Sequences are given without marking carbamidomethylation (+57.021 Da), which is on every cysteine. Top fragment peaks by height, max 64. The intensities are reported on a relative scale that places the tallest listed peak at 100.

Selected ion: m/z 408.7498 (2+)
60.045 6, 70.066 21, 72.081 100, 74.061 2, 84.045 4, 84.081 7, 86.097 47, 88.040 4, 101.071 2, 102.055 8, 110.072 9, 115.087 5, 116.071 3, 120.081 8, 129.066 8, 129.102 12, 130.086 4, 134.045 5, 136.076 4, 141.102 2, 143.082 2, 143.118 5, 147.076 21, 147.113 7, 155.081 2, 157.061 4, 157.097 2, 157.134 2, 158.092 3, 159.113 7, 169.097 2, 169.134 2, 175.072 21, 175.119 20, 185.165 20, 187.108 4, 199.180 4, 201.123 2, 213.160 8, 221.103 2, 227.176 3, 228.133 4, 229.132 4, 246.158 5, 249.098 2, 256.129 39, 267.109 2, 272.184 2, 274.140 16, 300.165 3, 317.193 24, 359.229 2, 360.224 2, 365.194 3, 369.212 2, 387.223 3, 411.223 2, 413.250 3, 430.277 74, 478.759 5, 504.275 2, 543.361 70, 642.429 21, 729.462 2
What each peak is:
y1 +R 175.119
y2 +A 246.158
y3 +A 317.193
y4 +L 430.277
y5 +I 543.361
y5²⁺ 272.184
y6 +V 642.429
y7 +S 729.462
b2 +SS 175.072
b3 +V 274.140
b4 +I 387.223
y1-NH3 158.092
y2-NH3 229.132
y3-NH3 300.165
y4-NH3 413.250
b2-H2O 157.061
b3-H2O 256.129
b4-H2O 369.212
a1 60.045
a2 147.076
a4 359.229
int AA-CO 115.087
int AA 143.082
int SV-CO 159.113
int SV-H2O 169.097
int VI-CO 185.165
int SV 187.108
int IL-CO 199.180
int VI 213.160
int IL 227.176
immonium V 72.081
immonium L/I 86.097
Putative IDs:
1) SSVILAAR (confidence 99%)
Molecular formula: C35H65N11O11
Theoretical neutral mass: 815.4865 Da
Bonds covered: 7 of 7
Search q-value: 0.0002
Observed mass: 815.485 Da
Order taken from the database: none

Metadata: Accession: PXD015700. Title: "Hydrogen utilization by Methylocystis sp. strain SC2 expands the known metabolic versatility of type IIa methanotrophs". Species of origin: Methylocystis hydrogenophila. The sample: strain: SC2; material: cells. The digesting enzyme was trypsin. Mass spectrometer: Q Exactive.